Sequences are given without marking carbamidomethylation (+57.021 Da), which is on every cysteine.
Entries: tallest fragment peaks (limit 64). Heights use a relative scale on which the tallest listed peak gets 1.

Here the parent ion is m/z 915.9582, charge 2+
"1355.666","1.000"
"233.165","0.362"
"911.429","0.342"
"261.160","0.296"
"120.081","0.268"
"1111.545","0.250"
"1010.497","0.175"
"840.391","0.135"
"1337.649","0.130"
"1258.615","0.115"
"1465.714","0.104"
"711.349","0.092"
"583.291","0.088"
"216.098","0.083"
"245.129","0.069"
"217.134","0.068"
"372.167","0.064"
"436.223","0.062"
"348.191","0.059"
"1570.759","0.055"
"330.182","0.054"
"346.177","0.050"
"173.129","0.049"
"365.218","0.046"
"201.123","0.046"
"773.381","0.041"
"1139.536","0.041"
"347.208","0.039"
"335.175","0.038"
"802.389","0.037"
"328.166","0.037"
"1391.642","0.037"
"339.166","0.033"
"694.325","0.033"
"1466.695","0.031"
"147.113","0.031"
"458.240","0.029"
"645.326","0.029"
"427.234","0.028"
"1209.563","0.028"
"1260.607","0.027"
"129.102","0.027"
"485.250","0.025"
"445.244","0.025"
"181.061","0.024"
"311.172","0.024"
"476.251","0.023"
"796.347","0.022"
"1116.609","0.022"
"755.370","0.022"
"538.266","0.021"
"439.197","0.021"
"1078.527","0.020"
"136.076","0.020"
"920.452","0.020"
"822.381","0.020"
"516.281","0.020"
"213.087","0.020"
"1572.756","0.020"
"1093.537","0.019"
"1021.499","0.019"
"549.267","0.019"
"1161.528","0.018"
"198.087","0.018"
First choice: FLSQPFTVAEQFTGMK
Confidence in the match: 0.99
Other possibilities: none
Chemical formula: C85H127N19O24S; Explained intensity: 85%; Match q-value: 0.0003
Annotated peaks: [(120.08, "immonium F"), (129.10, "y1-H2O+"), (147.11, "y1+"), (173.13, "int(LS-CO)"), (198.09, "int(SQ-H2O)"), (201.12, "int(LS)"), (216.10, "int(SQ)"), (217.13, "int(PF-CO)"), (233.17, "a2+"), (245.13, "int(PF)"), (261.16, "b2+"), (328.17, "int(PFT-H2O)"), (330.18, "b3-H2O+"), (335.18, "y3+"), (346.18, "int(PFT)"), (348.19, "b3+"), (436.22, "y4+"), (445.24, "int(PFTV)"), (458.24, "b4-H2O+"), (476.25, "b4+"), (516.28, "int(PFTVA)"), (583.29, "y5+"), (645.33, "int(PFTVAE)"), (694.33, "y6-NH3+"), (711.35, "y6+"), (822.38, "y7-H2O+"), (840.39, "y7+"), (911.43, "y8+"), (1010.50, "y9+"), (1093.54, "y10-H2O+"), (1111.55, "y10+"), (1258.62, "y11+"), (1337.65, "y12-H2O+"), (1355.67, "y12+"), (1465.71, "y13-H2O+"), (1466.70, "y13-NH3+"), (1570.76, "y14+")]

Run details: The proteins underwent trypsin digestion. Recorded on Orbitrap Exploris 480.